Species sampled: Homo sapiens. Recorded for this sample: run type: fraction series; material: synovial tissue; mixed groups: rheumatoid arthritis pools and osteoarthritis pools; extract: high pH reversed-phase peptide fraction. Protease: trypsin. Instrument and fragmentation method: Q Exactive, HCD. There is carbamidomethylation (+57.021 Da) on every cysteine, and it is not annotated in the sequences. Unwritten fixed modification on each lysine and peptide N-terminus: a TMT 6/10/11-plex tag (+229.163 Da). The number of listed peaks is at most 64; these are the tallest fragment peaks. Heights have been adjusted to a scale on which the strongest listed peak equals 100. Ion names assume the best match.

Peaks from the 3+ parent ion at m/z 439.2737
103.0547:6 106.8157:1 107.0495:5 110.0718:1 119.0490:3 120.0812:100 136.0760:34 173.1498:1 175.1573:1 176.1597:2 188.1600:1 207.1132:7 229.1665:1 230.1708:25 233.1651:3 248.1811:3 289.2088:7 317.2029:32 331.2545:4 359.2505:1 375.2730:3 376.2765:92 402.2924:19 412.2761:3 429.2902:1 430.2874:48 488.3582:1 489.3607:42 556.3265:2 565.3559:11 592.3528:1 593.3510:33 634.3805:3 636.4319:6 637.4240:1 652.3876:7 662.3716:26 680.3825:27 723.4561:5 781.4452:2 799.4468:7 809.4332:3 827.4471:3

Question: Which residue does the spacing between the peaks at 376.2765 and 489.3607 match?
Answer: The two peaks differ by 113.0842; this matches leucine or isoleucine (L/I), residue mass 113.0841.

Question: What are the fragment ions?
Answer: 120.0812 -> Imm-F; 136.0760 -> Imm-Y; 230.1708 -> tag ion; 289.2088 -> a1; 317.2029 -> b1; 359.2505 -> y1-NH3; 376.2765 -> y1; 402.2924 -> a2; 412.2761 -> b2-H2O; 430.2874 -> b2; 489.3607 -> y2; 565.3559 -> a3; 593.3510 -> b3; 636.4319 -> y3; 652.3876 -> a4; 662.3716 -> b4-H2O; 680.3825 -> b4; 723.4561 -> y4; 809.4332 -> b5-H2O; 827.4471 -> b5

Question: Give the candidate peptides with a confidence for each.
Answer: SLYSFIK (prob. 0.99)